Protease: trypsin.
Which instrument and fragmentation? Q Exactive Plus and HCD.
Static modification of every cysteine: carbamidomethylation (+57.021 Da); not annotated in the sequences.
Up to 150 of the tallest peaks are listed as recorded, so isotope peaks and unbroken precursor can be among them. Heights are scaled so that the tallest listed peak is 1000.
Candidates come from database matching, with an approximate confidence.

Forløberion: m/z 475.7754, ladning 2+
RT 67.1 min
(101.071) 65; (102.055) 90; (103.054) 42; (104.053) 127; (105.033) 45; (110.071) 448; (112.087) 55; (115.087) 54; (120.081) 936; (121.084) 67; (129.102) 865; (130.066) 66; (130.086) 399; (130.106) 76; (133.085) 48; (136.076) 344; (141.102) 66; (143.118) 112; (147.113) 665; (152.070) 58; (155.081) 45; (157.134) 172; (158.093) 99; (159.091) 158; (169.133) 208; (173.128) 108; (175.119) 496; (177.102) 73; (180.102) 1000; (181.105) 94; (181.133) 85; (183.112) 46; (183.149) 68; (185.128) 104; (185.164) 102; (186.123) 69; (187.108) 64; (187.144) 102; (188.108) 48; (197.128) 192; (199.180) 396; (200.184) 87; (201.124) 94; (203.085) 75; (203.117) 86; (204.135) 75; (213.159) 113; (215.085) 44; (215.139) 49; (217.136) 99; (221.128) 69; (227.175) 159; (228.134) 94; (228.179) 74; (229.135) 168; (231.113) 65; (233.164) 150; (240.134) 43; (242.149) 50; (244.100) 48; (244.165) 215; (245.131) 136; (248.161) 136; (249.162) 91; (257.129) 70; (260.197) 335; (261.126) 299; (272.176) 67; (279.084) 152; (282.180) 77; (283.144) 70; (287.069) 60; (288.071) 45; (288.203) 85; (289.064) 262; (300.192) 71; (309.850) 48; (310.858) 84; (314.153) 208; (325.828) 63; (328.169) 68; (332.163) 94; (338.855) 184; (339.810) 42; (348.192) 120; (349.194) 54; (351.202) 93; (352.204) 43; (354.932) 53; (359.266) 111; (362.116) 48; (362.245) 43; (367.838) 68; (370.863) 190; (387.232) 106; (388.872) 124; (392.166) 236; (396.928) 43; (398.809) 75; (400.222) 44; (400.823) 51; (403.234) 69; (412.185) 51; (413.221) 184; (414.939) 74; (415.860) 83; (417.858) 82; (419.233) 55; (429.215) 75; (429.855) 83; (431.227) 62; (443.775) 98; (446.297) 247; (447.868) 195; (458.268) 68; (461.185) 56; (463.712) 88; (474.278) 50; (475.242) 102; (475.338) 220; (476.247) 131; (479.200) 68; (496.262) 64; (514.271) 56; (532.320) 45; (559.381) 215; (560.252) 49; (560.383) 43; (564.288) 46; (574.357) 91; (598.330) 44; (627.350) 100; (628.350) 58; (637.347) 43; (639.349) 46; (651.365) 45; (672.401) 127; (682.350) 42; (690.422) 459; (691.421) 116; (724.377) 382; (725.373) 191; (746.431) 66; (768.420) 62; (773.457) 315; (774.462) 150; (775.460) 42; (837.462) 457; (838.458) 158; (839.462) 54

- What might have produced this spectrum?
  IM[Oxidation]MLSVLK (prob. 0.95)

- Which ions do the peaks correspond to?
  immonium M at 104.053 | y1-H2O at 129.102 | y1-NH3 at 130.086 | y1-H2O iso1 at 130.106 | y1 at 147.113 | b2-CH4SO at 197.128 | y4-NH3²⁺ at 215.139 | y2 at 260.197 | b2 at 261.126 | internal-LSV-H2O at 282.180 | internal-LSV at 300.192 | internal-MLS-H2O at 314.153 | b3-CH4SO at 328.169 | internal-MLS at 332.163 | y3 at 359.266 | y7-CH4SO²⁺ at 387.232 | b3 at 392.166 | y7²⁺ at 419.233 | precursor-CH4SO²⁺ at 443.775 | y4 at 446.297 | internal-M[Oxidation]MLS at 479.200 | y5 at 559.381 | y5 iso1 at 560.383 | b6-CH4SO at 627.350 | b6-CH4SO iso1 at 628.350 | y6 at 690.422 | y6 iso1 at 691.421 | y7-CH4SO at 773.457 | y7-CH4SO iso1 at 774.462 | y7-CH4SO iso2 at 775.460 | y7 at 837.462 | y7 iso1 at 838.458 | y7 iso2 at 839.462

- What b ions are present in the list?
  b2 and b3.

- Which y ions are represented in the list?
  y1, y2, y3, y4, y5, y6 and y7.

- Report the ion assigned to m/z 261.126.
  m/z 261.126 = b2; the first 2 residues (IM), charge 1+.

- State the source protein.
  UDP-glucose:glycoprotein glucosyltransferase 1 (UGGT1, Q9NYU2), residues 1273 to 1280.